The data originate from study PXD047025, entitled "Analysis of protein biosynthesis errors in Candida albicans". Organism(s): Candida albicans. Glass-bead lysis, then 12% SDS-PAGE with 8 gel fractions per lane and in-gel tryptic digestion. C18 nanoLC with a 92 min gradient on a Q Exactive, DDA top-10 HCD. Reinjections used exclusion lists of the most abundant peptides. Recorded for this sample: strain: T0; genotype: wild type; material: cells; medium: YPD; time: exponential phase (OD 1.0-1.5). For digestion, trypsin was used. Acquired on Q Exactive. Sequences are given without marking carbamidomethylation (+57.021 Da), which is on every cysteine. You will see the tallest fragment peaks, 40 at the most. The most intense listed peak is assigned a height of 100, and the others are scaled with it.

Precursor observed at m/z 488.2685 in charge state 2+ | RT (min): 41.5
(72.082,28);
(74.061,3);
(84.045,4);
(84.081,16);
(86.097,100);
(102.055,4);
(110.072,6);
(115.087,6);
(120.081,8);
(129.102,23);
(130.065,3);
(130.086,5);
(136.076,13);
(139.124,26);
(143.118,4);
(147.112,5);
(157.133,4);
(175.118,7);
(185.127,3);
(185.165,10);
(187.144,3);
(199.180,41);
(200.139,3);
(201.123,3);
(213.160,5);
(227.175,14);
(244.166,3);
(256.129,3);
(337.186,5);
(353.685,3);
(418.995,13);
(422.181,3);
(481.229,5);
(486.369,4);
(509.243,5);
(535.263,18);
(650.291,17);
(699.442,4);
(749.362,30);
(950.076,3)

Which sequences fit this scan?
#1 LIVDLSCR	99%

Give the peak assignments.
ion	m/z
y(1)	175.12
y(3)	422.18
y(4)	535.26
y(5)	650.29
y(6)	749.36
b(2)	227.18
a(2)	199.18
int. IV-CO	185.17
int. LS	201.12
int. IV	213.16
immonium V	72.08
immonium L/I	86.10

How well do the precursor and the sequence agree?
From the calculated m/z, 488.2682, an error of +0.6 ppm follows.

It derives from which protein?
1-(5-phosphoribosyl)-5-[(5-phosphoribosylamino)methylideneamino] imidazole-4-carboxamide isomerase (HIS6, Q9HFV5), residues 143 to 150; it is shared, with other genes numbering 1.

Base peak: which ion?
The annotation at m/z 86.097 is immonium L/I, which stands for the immonium ion of leucine or isoleucine.

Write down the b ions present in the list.
b2.